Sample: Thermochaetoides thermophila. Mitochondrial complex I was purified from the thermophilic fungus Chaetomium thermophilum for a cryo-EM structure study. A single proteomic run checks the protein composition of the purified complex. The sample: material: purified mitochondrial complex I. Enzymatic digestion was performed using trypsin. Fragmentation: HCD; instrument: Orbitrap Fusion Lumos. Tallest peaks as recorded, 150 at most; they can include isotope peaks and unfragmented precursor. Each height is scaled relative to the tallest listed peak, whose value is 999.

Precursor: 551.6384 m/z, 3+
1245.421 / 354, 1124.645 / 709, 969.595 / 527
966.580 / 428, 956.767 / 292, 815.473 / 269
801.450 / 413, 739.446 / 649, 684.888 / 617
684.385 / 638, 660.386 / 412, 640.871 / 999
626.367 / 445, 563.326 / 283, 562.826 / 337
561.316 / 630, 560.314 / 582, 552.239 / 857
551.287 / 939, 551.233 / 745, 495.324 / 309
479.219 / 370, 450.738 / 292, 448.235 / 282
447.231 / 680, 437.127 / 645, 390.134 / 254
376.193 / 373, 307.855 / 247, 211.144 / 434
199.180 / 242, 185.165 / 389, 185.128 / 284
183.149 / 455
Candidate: GDLSGVASNIIGFFKK 90%
Calculated monoisotopic mass: 1651.8934 Da
Precursor mass error: +0.0 ppm
Backbone bonds with an ion: 6 of 15
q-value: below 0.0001
From protein: Peptidase C14 caspase domain-containing protein (CTHT_0048660, G0SB27)
Location: 378-393
Organism: Chaetomium thermophilum
Observed mass: 1651.893 Da
Order taken from the database: G1-L3, G5-V6, A7-S8, N9-I10, G12-K16
Annotated peaks: 626.367: y5; 739.446: y6; 966.580: y8; 1124.645: y10; 562.826: y10^2+; 640.871: y12^2+; 684.385: y13^2+; 563.326: y10^2+ isotope; 684.888: y13^2+ isotope